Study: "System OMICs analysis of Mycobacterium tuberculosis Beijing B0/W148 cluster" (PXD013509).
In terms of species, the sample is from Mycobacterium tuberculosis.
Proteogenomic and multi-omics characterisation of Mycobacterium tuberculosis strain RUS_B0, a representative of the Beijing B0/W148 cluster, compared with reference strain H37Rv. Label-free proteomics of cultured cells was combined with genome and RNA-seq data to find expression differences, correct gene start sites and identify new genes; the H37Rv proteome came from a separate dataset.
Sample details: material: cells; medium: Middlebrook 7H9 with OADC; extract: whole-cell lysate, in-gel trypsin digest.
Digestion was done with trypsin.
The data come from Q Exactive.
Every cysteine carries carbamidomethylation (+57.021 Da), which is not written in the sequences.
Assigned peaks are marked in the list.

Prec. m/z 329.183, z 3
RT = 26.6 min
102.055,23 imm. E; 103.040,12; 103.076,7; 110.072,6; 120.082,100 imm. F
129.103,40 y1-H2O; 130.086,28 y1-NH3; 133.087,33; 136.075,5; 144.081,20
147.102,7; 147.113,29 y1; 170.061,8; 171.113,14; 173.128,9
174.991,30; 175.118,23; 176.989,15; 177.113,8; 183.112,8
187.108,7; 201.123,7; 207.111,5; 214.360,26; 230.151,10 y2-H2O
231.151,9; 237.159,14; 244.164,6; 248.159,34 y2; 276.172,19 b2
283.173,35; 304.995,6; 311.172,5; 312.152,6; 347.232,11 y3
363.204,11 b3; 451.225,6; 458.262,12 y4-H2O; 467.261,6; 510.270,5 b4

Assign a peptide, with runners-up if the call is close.
#1 KFSFEVTK | 99%

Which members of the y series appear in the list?
y1, y2 and y3.

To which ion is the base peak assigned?
m/z 120.082 = imm. F; the immonium ion of phenylalanine.

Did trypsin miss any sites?
1 altogether: after K1.